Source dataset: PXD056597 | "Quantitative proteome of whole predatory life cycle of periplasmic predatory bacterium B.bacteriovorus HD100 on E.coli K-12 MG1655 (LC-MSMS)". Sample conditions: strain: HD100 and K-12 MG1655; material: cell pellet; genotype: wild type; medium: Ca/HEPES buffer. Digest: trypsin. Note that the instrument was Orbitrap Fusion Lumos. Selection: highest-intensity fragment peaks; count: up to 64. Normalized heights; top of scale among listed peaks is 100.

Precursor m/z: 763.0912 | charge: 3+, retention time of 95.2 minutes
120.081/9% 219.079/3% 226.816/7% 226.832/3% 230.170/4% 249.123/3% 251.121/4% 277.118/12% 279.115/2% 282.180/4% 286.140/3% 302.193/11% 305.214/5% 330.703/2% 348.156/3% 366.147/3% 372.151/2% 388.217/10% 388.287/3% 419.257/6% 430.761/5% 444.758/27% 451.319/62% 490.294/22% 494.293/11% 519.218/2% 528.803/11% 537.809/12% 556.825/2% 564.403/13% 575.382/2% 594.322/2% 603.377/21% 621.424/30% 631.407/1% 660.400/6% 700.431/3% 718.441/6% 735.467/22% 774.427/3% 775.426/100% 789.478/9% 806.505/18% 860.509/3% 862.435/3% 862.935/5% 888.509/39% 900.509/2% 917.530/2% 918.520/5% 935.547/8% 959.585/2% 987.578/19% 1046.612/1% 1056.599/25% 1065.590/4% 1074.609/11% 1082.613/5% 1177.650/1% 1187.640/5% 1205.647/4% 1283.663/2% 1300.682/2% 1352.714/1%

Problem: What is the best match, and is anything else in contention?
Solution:
#1 [+304.2071]-NAIGDIVSMFEANGLK[+304.2071] - 99%

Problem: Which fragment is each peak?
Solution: 120.081 is imm(F), 219.079 is int(SM), 249.123 is int(FE-CO), 251.121 is int(MF-CO), 277.118 is int(FE), 279.115 is int(MF), 286.140 is int(IGD), 305.214 is tag ion, 348.156 is int(FEA), 366.147 is int(SMF), 372.151 is int(EANG), 419.257 is b1, 451.319 is y1, 490.294 is b2, 564.403 is y2, 575.382 is a3, 603.377 is b3, 621.424 is y3, 660.400 is b4, 718.441 is y4-NH3, 735.467 is y4, 775.426 is b5, 789.478 is y5-NH3, 806.505 is y5, 860.509 is a6, 888.509 is b6, 917.530 is y6-H2O, 918.520 is y6-NH3, 935.547 is y6, 959.585 is a7, 987.578 is b7, 1046.612 is a8, 1056.599 is b8-H2O, 1065.590 is y7-NH3, 1074.609 is b8, 1082.613 is y7, 1177.650 is a9, 1187.640 is b9-H2O, 1205.647 is b9, 1283.663 is y9-NH3, 1300.682 is y9, 1352.714 is b10